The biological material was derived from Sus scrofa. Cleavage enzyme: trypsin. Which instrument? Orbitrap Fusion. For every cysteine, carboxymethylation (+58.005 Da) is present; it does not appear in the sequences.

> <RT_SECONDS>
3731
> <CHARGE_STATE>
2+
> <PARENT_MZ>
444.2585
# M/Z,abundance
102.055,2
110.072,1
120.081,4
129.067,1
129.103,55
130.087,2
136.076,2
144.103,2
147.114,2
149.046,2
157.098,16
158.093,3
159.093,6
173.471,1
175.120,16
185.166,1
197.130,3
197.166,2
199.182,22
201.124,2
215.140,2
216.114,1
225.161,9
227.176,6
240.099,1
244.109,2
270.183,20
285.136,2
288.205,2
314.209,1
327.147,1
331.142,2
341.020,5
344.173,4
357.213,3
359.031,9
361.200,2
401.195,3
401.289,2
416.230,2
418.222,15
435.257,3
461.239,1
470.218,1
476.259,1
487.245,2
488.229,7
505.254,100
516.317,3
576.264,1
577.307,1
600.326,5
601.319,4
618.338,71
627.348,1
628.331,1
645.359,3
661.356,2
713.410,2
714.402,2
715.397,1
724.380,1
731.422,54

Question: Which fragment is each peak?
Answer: 129.103: a2+, 157.098: b2+, 158.093: y1-NH3+, 159.093: imm(W), 175.120: y1+, 199.182: LL-CO internal, 201.124: LS internal, 216.114: GW-CO internal, 227.176: LL internal, 244.109: GW internal, 270.183: b3+, 314.209: LLS internal, 331.142: SGW internal, 344.173: y2-NH3+, 357.213: y6-H2O++, 361.200: y2+, 401.195: y3-NH3+, 418.222: y3+, 435.257: prec-H2O++, 487.245: y4-H2O+, 488.229: y4-NH3+, 505.254: y4+, 600.326: y5-H2O+, 618.338: y5+, 714.402: y6-NH3+, 731.422: y6+

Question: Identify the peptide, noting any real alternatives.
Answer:
1) GVLLSGWR: near certain

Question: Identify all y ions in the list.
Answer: y1, y2, y3, y4, y5 and y6.